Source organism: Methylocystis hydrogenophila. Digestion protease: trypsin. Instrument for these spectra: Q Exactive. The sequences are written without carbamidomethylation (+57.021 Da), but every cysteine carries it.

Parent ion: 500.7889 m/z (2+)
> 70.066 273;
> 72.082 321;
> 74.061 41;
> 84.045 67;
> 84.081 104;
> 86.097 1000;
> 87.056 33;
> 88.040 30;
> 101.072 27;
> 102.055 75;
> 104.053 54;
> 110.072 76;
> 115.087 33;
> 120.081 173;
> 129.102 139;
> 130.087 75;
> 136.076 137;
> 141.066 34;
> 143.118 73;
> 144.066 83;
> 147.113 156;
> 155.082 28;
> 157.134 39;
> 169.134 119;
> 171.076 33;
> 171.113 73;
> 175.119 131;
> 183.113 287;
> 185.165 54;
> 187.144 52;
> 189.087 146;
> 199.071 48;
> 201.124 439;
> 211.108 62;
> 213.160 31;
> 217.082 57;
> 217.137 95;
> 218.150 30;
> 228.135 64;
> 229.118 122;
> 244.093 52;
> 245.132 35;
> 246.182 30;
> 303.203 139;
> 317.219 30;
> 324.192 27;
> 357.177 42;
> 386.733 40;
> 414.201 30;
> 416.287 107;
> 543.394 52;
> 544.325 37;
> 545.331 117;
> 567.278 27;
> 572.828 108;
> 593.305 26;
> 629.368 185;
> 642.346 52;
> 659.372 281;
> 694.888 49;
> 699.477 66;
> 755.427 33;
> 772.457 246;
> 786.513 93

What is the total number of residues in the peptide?
9 amino acid residues.

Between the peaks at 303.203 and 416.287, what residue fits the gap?
gap=113.084; residue=leucine or isoleucine (L/I); residue mass=113.084

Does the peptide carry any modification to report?
No modification to report.

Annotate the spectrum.
72.082 -> imm. V | 84.045 -> imm. E-H2O | 84.081 -> imm. K-NH3 | 86.097 -> imm. L/I | 87.056 -> imm. N | 102.055 -> a1 | 129.102 -> y1-H2O | 130.087 -> y1-NH3 | 143.118 -> int. LG-CO | 147.113 -> y1 | 171.113 -> int. LG | 185.165 -> int. VL-CO | 201.124 -> a2 | 211.108 -> b2-H2O | 213.160 -> int. VL | 228.135 -> int. LN | 229.118 -> b2 | 244.093 -> int. NE | 246.182 -> y2 | 303.203 -> y3 | 324.192 -> b3-H2O | 357.177 -> int. LNE | 386.733 -> y7²⁺ | 414.201 -> int. NELG | 416.287 -> y4 | 545.331 -> y5 | 567.278 -> b5-H2O | 642.346 -> y6-NH3 | 659.372 -> y6 | 755.427 -> y7-NH3 | 772.457 -> y7

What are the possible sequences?
* EVLNELGVK | 99%

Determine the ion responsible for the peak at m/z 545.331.
The signal at m/z 545.331 is annotated y5: the last 5 residues (ELGVK), charge 1+.

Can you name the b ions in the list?
b2.

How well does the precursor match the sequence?
The computed m/z is 500.7873; the error is therefore +3.2 ppm.

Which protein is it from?
Citrate synthase (gltA, A0A9W6GSQ0, Methylocystis echinoides), residues 325 to 333 (other genes whose proteins hold it: 2).